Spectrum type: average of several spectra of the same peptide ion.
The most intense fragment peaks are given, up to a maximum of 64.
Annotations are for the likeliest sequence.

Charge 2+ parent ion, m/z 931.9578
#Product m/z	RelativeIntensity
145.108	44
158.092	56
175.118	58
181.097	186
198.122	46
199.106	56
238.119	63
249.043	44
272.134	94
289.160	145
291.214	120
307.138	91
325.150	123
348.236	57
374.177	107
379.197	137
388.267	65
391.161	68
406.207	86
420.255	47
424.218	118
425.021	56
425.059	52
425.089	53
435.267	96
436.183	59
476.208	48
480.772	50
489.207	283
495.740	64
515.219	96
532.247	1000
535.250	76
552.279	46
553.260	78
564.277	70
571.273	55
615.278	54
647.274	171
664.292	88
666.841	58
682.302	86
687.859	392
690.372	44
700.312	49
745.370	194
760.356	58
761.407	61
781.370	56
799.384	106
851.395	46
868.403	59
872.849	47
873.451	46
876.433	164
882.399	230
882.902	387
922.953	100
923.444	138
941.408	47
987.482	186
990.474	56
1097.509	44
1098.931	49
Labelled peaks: 175.118 [y1], 289.160 [y2], 532.247 [y4], 647.274 [y5], 760.356 [y6], 873.451 [y7], 987.482 [y8], 687.859 [y10^2+], 745.370 [y11^2+], 374.177 [b2], 489.207 [b3], 761.407 [b4], 876.433 [b5], 990.474 [b6], 495.740 [b6^2+], 552.279 [b7^2+], 158.092 [y1-17], 272.134 [y2-17], 515.219 [y4-17], 922.953 [prec-18^2+], 923.444 [prec-17^2+], 145.108 [whole tag]
Top hit: [+144.1021]-NDDK[+144.1021]DNILDNENR
P(correct): 99%
Bond coverage: 10 of 12
Order taken from the database: N1-D2, N10-E11

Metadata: The sample analysed here came from Plasmodium falciparum. Fragmentation | HCD.